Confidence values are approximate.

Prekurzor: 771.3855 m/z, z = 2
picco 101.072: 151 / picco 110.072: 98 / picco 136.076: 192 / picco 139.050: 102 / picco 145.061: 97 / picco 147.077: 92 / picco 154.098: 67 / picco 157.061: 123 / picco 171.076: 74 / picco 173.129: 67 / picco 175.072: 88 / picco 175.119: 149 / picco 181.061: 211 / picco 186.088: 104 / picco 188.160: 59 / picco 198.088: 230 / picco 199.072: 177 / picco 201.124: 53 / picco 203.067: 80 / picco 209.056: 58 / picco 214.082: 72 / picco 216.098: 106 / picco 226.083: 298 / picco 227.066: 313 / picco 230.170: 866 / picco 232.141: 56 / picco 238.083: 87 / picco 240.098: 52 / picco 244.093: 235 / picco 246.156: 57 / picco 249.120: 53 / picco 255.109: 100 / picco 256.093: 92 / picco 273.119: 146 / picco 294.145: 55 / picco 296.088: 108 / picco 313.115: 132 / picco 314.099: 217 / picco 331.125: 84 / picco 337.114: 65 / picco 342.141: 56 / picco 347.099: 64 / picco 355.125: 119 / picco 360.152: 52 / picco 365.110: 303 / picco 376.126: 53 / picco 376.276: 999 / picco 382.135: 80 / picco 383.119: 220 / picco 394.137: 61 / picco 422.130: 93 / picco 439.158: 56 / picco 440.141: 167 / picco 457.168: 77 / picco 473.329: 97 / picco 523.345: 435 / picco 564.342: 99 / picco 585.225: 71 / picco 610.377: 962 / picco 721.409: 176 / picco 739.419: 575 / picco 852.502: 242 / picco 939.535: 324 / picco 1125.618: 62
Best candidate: QDSSGQSLESFK[+229.1629] - 99%
Modifications: a TMT 6/10/11-plex tag on K12
Error: -0.5 ppm
Intensity explained: 67%
Backbone bonds with an ion: 8 of 11
Measured neutral mass: 1540.756 Da
Stretches of unproven order: Q1-D2, S4-Q6
Fragment ions: [(376.276, "y1"), (523.345, "y2"), (610.377, "y3"), (739.419, "y4"), (852.502, "y5"), (939.535, "y6"), (244.093, "b2"), (331.125, "b3"), (721.409, "y4-18"), (226.083, "b2-18"), (227.066, "b2-17"), (313.115, "b3-18"), (314.099, "b3-17"), (457.168, "b5-18"), (585.225, "b6-18"), (101.072, "a1"), (216.098, "a2"), (145.061, "internal SG"), (147.077, "internal SS-28"), (157.061, "internal SS-18"), (173.129, "internal SL-28"), (175.072, "internal SS"), (186.088, "internal GQ"), (201.124, "internal SL"), (203.067, "internal DS"), (255.109, "internal SGQ-18"), (273.119, "internal SGQ"), (360.152, "internal SSGQ"), (230.170, "whole tag")]

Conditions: organism=Mus musculus. The sample: strain: C57BL/6 background; material: tibialis anterior muscle; health: mixed: healthy and Duchenne muscular dystrophy models; time: 16 weeks of age; multiplexed genotypes: wild type, mdx, mdx52 (3 mice each); fraction: IEF fraction 30. The protease used was trypsin. Setup: Q Exactive, HCD.